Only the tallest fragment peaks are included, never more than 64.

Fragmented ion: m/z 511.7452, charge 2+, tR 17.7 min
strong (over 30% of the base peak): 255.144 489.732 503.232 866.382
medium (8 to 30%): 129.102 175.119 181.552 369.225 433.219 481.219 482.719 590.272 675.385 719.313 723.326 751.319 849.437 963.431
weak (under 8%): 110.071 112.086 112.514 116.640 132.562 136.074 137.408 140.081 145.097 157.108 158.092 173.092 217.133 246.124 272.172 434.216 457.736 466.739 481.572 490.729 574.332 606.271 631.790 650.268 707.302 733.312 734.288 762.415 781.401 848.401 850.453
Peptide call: RFEGC[Carbamidomethyl]TPR
Confidence in the match: firm
Explained intensity: 50%; Bond coverage: 6 of 7; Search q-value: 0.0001; Protein: 2-oxoglutarate and iron-dependent oxygenase domain-containing protein 3 (OGFOD3, Q6PK18); Location: 99-106; Protein's organism: Homo sapiens; Measured neutral mass: 1021.476 Da; Residues whose order the peaks leave open: G4-C5
Annotation: 112.086 [imm(R-NH3)]; 157.108 [y(1)-H2O]; 158.092 [y(1)-NH3]; 175.119 [y(1)]; 255.144 [y(2)-NH3]; 272.172 [y(2)]; 433.219 [b(3)]; 503.232 [parent-NH3++]; 590.272 [y(5)]; 650.268 [b(5)]; 719.313 [y(6)]; 723.326 [a(6)]; 733.312 [b(6)-H2O]; 734.288 [b(6)-NH3]; 751.319 [b(6)]; 866.382 [y(7)]

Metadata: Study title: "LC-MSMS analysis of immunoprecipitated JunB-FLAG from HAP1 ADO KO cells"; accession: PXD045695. Species: Homo sapiens. Sample conditions: strain: HAP1; material: cells; genotype: ADO knockout, transfected with JUNB-FLAG plasmid; health: chronic myelogenous leukemia derived cell line; treatment: non-targeting control siRNA; dose: 25 nM siRNA; medium: IMDM; extract: JUNB-FLAG immunoprecipitation (Flag-Trap), Arg-C digest. Precursors were fragmented using HCD; instrument: Orbitrap Eclipse.